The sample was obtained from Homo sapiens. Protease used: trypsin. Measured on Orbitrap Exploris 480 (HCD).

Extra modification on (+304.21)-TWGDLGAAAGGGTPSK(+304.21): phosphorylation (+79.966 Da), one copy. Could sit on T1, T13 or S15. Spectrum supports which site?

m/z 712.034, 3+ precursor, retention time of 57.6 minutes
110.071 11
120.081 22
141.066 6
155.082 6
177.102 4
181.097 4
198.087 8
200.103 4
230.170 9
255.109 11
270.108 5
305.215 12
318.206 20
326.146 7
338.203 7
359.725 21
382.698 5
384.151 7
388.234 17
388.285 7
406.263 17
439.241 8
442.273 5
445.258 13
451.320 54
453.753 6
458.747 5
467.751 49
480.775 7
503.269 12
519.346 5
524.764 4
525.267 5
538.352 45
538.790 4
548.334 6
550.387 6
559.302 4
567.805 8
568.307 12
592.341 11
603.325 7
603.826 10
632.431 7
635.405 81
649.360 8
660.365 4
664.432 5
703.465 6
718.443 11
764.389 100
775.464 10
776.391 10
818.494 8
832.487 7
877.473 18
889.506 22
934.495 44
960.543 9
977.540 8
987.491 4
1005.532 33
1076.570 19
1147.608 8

T13 carries the modification: (+304.21)-TWGDLGAAAGGGT(+79.97)PSK(+304.21). The assignment to T13 agrees with y3^2+ at 318.206, y2 at 538.352 and y3 at 635.405, while the assignment to S15 does not. The assignment to T13 agrees with b4 at 764.389, b6 at 934.495 and b7 at 1005.532, while the assignment to T1 does not.

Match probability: 99%
Peaks accounted for:
m/z 200.103: int. GAA
m/z 305.215: intact tag
m/z 318.206: y3^2+
m/z 359.725: y4-H3PO4^2+
m/z 388.234: y5-H3PO4^2+
m/z 406.263: b1
m/z 445.258: y7-H3PO4^2+
m/z 451.320: y1
m/z 480.775: y8-H3PO4^2+
m/z 538.352: y2
m/z 592.341: b2
m/z 635.405: y3
m/z 649.360: b3
m/z 718.443: y4-H3PO4
m/z 764.389: b4
m/z 775.464: y5-H3PO4
m/z 832.487: y6-H3PO4
m/z 877.473: b5
m/z 889.506: y7-H3PO4
m/z 934.495: b6
m/z 960.543: y8-H3PO4
m/z 977.540: a7
m/z 987.491: y7
m/z 1005.532: b7
m/z 1076.570: b8
m/z 1147.608: b9